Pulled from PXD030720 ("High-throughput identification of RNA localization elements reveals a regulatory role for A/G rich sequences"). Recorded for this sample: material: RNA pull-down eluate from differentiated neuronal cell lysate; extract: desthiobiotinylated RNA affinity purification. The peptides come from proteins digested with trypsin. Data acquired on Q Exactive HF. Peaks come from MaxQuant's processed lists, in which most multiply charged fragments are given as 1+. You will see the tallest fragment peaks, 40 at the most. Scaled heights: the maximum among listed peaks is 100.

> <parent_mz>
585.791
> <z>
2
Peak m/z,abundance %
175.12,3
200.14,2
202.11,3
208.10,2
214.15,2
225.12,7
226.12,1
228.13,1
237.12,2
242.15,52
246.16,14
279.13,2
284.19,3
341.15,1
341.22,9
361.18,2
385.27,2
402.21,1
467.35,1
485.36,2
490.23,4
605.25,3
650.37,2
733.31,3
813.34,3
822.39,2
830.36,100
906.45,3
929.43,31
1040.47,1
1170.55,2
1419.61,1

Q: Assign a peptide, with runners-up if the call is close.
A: IQVPQDEDAR
Conf.: 0.99

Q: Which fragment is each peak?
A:
y1 175.12
internal QV-CO 200.14
a2 214.15
b2-NH3 225.12
internal PQ 226.12
internal QV 228.13
b2 242.15
y2 246.16
internal PQD 341.15
b3 341.22
y3 361.18
y4 490.23
y5 605.25
y6 733.31
y7-NH3 813.34
y7 830.36
y8 929.43
y9-NH3 1040.47